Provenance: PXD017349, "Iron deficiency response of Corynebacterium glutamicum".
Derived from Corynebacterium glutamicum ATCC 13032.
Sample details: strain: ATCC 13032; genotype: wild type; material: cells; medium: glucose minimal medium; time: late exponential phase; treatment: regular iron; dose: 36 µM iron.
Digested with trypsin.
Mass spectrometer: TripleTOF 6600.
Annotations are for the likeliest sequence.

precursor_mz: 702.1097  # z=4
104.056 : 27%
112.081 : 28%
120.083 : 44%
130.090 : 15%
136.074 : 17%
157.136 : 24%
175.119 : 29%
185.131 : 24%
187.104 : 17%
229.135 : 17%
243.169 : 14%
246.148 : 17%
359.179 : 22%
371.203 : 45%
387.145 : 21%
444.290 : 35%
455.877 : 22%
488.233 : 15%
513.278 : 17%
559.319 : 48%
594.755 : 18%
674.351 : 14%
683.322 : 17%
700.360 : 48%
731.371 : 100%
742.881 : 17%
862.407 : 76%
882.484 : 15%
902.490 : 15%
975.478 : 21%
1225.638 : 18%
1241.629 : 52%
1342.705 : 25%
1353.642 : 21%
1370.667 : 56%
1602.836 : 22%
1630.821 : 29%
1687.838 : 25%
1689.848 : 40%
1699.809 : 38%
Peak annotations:
  175.119 y1
  444.290 y4
  559.319 y5
  674.351 y6
  731.371 y7
  862.407 y8
  975.478 y9
  371.203 b3
  700.360 b6
  1241.629 b11
  1370.667 b12
  1630.821 b14
  683.322 b6-NH3
  1353.642 b12-NH3
  1699.809 b15-H2O
  120.083 imm. F
Proposed peptide: RVDITDAQRADELFSILMGDDVVAR (prob. 0.99)
Formula: C119H197N35O41S; Theoretical neutral mass: 2804.4127 Da; Mass error: -1.1 ppm; Explained intensity: 58%; Bond coverage: 12 of 24; Protein: DNA gyrase subunit B (gyrB, Q8NUD3); Organism: Corynebacterium glutamicum; Stretches of unproven order: R1-D3, I4-D6, A7-D11, L13-F14, S15-I16, V22-A24